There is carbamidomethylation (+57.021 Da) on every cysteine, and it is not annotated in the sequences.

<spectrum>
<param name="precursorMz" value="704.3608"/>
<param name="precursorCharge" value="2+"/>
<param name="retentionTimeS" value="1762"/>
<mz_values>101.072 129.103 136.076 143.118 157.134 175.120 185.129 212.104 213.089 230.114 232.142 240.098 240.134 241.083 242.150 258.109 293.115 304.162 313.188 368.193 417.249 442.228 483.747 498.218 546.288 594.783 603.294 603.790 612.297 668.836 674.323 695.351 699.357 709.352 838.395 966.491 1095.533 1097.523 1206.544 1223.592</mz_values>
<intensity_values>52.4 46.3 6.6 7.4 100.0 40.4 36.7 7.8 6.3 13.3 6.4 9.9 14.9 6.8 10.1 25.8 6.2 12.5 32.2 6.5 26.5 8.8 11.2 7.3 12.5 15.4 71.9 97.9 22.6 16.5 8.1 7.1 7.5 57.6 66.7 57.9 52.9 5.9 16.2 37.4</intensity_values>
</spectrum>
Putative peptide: AIQEKEYEIER
Confidence: confident, 99%
Modifications: none
Calculated monoisotopic mass: 1406.7042 Da
Mass error: +2.1 ppm
Intensity explained: 85%
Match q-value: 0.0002
Neutral mass: 1406.707 Da
Order not fixed by the main ion series: none
Fragment ions: 101.072 immonium Q; 136.076 immonium Y; 157.134 a2; 175.120 y1; 185.129 b2; 230.114 internal QE-CO; 240.098 internal QE-H2O; 242.150 internal IQ; 258.109 internal QE; 293.115 internal EY; 304.162 y2; 313.188 b3; 417.249 y3; 442.228 b4; 483.747 y7++; 546.288 y4; 603.294 y9-H2O++; 603.790 y9-NH3++; 612.297 y9++; 668.836 y10++; 695.351 precursor-H2O++; 709.352 y5; 838.395 y6; 966.491 y7; 1095.533 y8; 1223.592 y9

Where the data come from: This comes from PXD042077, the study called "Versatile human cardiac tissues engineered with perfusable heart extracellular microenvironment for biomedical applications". Taxon: Sus scrofa domesticus. Proteins were proteolysed with trypsin. The mass spectrometer used was Q Exactive HF, with HCD as the fragmentation method.